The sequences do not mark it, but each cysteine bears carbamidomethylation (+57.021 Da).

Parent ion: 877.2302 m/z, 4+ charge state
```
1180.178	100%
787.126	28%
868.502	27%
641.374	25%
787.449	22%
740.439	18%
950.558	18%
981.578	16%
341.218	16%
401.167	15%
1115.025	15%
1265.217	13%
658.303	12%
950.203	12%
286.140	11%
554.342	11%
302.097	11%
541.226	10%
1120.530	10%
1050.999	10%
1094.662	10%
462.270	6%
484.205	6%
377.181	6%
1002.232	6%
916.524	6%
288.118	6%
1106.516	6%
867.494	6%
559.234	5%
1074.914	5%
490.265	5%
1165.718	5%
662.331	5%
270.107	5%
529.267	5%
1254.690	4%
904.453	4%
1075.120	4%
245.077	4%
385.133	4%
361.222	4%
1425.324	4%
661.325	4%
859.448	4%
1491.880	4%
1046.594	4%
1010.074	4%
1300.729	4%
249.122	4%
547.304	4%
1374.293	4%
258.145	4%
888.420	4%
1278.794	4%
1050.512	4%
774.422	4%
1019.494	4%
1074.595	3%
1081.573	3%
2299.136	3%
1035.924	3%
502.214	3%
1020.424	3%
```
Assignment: VGEDTGVTFAGIPLGHEFTSLVLALLQVSGRPPK - confident, 99%
Monoisotopic mass: 3504.8981 Da
Mass error: -1.8 ppm
Matched intensity: 70%
Organism: Bacillus subtilis
Precursor neutral mass: 3504.892 Da
Stretches of unproven order: V1-E3, G11-I12, P13-L14, H16-V22, G30-R31, P32-K34
Annotation: y3 +PPK at 341.218; y5 +GR at 554.342; y6 +S at 641.374; y7 +V at 740.439; y8 +Q at 868.502; y9 +L at 981.578; y10 +L at 1094.662; y11 +A at 1165.718; y12 +L at 1278.794; y19^2 at 1046.594; y20^2 +G at 1075.120; y22^2 +PL at 1180.178; y22^3 at 787.126; y24^2 +GI at 1265.217; y25^2 +A at 1300.729; y25^3 at 867.494; y26^2 +F at 1374.293; y26^3 at 916.524; y27^3 +T at 950.203; y29^3 +GV at 1002.232; y30^3 +T at 1035.924; b3 +VGE at 286.140; b4 +D at 401.167; b5 +T at 502.214; b6 +G at 559.234; b7 +V at 658.303; b5-H2O at 484.205; b6-H2O at 541.226; b9-H2O at 888.420; a3 at 258.145; int ED at 245.077; int TF at 249.122; int GED at 302.097; int TFAG at 377.181

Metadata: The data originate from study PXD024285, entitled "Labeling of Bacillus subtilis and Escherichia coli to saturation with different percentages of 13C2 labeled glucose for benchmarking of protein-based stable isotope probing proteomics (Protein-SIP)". Species listed for the study: Escherichia coli and Bacillus subtilis subsp. subtilis 6051-HGW. Experimental condition: strain: ATCC 6051; material: cells; medium: Bacillus minimal medium with glucose; treatment: glucose-2-13C labeling; dose: 0% 13C2 glucose (natural abundance). Cleavage enzyme: trypsin. Acquisition details: instrument Q Exactive Plus, fragmentation HCD.